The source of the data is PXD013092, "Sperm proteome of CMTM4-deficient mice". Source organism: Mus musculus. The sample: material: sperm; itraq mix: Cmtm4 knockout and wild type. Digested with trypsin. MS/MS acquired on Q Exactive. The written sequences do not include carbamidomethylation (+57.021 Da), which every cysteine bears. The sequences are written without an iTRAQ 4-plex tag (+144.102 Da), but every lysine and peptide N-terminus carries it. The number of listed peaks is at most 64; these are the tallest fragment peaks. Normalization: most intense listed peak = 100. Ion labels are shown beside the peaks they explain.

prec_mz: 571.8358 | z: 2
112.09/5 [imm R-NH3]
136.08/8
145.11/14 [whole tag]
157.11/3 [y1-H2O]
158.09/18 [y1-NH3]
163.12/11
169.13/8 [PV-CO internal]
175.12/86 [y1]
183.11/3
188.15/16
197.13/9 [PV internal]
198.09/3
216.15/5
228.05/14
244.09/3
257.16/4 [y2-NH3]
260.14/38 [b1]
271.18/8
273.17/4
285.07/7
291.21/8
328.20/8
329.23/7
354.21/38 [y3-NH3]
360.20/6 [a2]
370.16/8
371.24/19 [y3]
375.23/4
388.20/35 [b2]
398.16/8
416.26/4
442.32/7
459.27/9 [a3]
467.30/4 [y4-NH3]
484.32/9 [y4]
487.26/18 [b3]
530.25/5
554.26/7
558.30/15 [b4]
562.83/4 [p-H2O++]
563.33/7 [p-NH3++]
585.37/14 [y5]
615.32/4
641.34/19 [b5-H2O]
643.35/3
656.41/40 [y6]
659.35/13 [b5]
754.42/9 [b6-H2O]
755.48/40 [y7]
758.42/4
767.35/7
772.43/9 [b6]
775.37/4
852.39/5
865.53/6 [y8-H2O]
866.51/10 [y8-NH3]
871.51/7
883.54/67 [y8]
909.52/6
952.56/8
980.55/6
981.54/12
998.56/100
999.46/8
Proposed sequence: N(deam)QVATLPVR (0.99)
Formula: C47[13C]3H87N14[15N]O15 | Calculated monoisotopic mass: 1141.6577 Da | Matched intensity: 64% | Bonds covered: 7 of 8 | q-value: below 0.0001 | Source protein: Heat shock protein beta-9 (Hspb9, Q9DAM3) | Position in protein: 33-41 | Observed mass: 1141.657 Da | Residues whose order the peaks leave open: P7-V8